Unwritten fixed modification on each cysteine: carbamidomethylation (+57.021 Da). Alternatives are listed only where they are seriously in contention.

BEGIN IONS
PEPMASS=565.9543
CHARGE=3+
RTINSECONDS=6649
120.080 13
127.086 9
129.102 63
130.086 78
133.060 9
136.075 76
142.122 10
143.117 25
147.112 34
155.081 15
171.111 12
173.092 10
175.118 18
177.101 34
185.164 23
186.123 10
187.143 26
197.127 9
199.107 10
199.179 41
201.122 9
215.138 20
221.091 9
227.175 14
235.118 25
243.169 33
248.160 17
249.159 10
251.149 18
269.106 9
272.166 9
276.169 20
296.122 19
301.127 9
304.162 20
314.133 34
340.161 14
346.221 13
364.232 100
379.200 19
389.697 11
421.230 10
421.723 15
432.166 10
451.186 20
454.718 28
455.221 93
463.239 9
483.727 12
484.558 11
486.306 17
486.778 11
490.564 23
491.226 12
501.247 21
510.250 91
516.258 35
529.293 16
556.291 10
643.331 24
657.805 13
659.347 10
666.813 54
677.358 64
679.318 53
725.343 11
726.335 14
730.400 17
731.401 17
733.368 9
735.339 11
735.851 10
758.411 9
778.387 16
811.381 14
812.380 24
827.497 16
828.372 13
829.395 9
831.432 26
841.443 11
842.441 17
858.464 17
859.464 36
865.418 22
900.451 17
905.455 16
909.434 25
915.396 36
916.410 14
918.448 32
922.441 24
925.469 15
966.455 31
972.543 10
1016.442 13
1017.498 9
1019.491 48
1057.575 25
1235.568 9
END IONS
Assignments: int(PG-CO) 127.086, y1-H2O 129.102, y1-NH3 130.086, imm(Y) 136.075, y1 147.112, int(PG) 155.081, int(PT-CO) 171.111, int(PT) 199.107, a2 199.179, b2 227.175, int(HP) 235.118, y2 248.160, int(LH) 251.149, int(HM) 269.106, int(PTD-H2O) 296.122, int(YH) 301.127, int(PTD) 314.133, y5²⁺ 340.161, b3-H2O 346.221, b3 364.232, y3 379.200, y6²⁺ 389.697, int(YHM) 432.166, y13³⁺ 490.564, y9-H2O²⁺ 501.247, y9²⁺ 510.250, y4 516.258, y12-H2O²⁺ 657.805, b6-H2O 659.347, y12²⁺ 666.813, b6 677.358, y5 679.318, y13-H2O²⁺ 726.335, y13²⁺ 735.339, y6 778.387, b8 831.432, y7 865.418, b9-H2O 900.451, y8 922.441, y9 1019.491, y11 1235.568
Proposed peptides:
  ILHPTDPGSVYHMTK: 99%
PTMs: none; Chemical formula: C76H118N20O22S; Matched intensity: 53%; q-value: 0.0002; Neutral mass: 1694.841 Da

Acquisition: Digest: trypsin. Measured on Q Exactive (HCD).